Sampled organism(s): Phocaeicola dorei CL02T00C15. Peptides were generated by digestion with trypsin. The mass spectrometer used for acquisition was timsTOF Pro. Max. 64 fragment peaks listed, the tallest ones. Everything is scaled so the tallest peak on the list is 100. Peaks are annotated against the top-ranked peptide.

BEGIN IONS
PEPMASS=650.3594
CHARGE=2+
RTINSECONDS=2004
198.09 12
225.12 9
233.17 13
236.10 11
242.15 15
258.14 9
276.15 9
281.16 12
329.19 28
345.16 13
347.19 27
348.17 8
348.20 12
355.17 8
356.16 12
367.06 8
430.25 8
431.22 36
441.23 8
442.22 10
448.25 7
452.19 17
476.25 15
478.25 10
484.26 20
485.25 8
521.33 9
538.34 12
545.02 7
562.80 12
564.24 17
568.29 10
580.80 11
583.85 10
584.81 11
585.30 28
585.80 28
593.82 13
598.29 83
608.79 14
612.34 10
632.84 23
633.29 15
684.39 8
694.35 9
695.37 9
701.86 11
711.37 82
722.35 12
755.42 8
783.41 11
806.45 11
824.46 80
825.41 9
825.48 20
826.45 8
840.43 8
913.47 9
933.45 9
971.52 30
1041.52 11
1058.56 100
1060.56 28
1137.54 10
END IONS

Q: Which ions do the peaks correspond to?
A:
1058.56	y9
598.29	y5
711.37	y6
824.46	y7
971.52	y8
585.80	y10-NH3++ iso1
585.30	y10-NH3++
347.19	y3
484.26	y4
452.19	NHAE internal
242.15	b2
476.25	b4
593.82	y10++
1041.52	y9-NH3
806.45	y7-H2O
584.81	y10-H2O++
568.29	b10-H2O++
276.15	y2
258.14	y2-H2O
694.35	y6-NH3
448.25	a4

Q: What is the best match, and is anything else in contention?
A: LQSFIINHAEK
Confidence: very high

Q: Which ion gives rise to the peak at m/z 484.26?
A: m/z 484.26: y4, the last 4 residues (HAEK), charge 1+.

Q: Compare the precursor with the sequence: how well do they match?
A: The m/z calculates to 650.3564, so the error is +4.6 ppm.